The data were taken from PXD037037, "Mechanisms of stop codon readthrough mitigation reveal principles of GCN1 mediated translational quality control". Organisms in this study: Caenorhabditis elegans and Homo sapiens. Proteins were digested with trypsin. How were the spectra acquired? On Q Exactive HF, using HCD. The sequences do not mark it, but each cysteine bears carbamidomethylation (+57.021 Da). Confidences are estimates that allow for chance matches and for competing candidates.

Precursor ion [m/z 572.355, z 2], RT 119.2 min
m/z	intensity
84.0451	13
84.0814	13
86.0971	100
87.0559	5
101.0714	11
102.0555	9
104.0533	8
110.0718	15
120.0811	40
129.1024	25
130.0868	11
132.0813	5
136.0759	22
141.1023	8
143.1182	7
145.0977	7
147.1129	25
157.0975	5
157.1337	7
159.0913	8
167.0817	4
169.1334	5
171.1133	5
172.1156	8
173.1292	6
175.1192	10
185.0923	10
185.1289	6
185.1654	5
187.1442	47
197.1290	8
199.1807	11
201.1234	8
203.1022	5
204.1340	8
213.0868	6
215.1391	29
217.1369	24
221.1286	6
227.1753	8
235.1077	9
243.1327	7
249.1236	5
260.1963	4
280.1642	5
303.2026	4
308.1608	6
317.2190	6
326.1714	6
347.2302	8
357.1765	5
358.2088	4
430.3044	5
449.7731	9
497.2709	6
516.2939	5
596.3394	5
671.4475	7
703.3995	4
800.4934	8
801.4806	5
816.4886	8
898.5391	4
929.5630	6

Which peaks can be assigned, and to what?
86.0971 Imm-L/I, 187.1442 a2, 215.1391 b2, 129.1024 y1-H2O, 147.1129 y1, 84.0814 Imm-K-NH3, 84.0451 Imm-E-H2O, 130.0868 y1-NH3, 102.0555 Imm-E, 816.4886 y7, 197.1290 b2-H2O, 347.2302 y3, 929.5630 y8, 357.1765 int. LNE, 87.0559 Imm-N, 898.5391 b8, 703.3995 y6

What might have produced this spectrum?
TLILNEITVK, confident

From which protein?
DRBM domain-containing protein (rde-4, G5EBF5, Caenorhabditis elegans), residues 74 to 83.